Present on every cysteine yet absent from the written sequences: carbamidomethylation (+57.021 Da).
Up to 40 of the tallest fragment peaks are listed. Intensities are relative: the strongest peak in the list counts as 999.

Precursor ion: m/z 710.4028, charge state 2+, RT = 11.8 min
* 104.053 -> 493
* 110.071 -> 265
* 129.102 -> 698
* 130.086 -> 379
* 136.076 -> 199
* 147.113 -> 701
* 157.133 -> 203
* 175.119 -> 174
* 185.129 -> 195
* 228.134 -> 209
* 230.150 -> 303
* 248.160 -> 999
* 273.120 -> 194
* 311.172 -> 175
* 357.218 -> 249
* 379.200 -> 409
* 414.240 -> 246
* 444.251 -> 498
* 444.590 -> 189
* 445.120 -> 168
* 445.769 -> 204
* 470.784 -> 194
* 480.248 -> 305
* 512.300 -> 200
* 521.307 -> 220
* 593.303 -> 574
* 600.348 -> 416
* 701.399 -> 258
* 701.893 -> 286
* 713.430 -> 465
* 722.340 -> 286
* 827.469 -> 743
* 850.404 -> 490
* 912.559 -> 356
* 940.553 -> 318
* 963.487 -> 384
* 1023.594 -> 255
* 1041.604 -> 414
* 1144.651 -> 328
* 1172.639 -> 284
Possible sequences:
* RTTQIINITMTK: 0.99
Modified residues: none
Molecular formula: C60H110N18O19S
Precursor error: -0.3 ppm
Share of listed intensity explained: 70%
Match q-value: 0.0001
Species: Homo sapiens
Precursor neutral mass: 1418.791 Da
Order taken from the database: R1-I5
Annotation:
147.11	y1 +K
248.16	y2 +T
379.20	y3 +M
480.25	y4 +T
600.35	b5
713.43	b6 +I
357.22	b6++
827.47	b7 +N
414.24	b7++
940.55	b8 +I
470.78	b8++
1041.60	b9 +T
521.31	b9++
1172.64	b10 +M
129.10	y1-H2O
130.09	y1-NH3
230.15	y2-H2O
1023.59	b9-H2O
512.30	b9-H2O++
912.56	a8
1144.65	a10
701.40	precursor-H2O++
701.89	precursor-NH3++
228.13	IN internal
104.05	immonium M
Likely interfering peptide: LASNALQEPSSFR (2+), giving y1 175.12, b2 185.13, y5 593.30, y6 722.34, y7 850.40, y8 963.49

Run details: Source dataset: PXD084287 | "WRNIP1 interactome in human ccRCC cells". The material is from Homo sapiens. Sample conditions: strain: 786-O; material: cell lysate immunoprecipitate; health: clear cell renal cell carcinoma; treatment: MG132; time: 6 h; extract: anti-WRNIP1 immunoprecipitation. The peptides result from digestion with trypsin. Mass spectrometer Q Exactive HF, fragmentation HCD.